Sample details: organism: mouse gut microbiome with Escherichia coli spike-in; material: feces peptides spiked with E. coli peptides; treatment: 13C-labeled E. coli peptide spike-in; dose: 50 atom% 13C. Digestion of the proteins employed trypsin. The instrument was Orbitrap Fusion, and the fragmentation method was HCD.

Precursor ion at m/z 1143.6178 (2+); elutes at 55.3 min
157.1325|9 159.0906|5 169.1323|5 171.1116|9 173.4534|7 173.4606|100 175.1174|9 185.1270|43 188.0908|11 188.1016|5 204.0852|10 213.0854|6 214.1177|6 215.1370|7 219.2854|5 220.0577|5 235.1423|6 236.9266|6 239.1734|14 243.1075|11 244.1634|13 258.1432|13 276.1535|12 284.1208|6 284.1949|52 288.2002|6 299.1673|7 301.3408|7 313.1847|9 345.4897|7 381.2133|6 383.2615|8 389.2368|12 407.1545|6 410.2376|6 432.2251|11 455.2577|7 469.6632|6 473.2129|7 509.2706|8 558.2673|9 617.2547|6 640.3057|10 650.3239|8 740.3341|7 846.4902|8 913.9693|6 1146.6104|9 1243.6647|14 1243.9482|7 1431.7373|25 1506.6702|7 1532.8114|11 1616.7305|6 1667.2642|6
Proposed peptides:
#1 LAVVNGAMVSTPHYSSGLLIEK - probable
Modifications: none | Formula: C102H168N26O31S | Error: +5.3 ppm | Explained intensity: 36% | Bonds covered: 9 of 21
Annotated peaks: 157.1325 (a2), 185.1270 (b2), 243.1075 (internal NGA), 258.1432 (y2-18), 276.1535 (y2), 284.1949 (b3), 313.1847 (internal VVN), 383.2615 (b4), 389.2368 (y3), 846.4902 (y8), 1146.6104 (y10), 1243.6647 (y11), 1431.7373 (y13)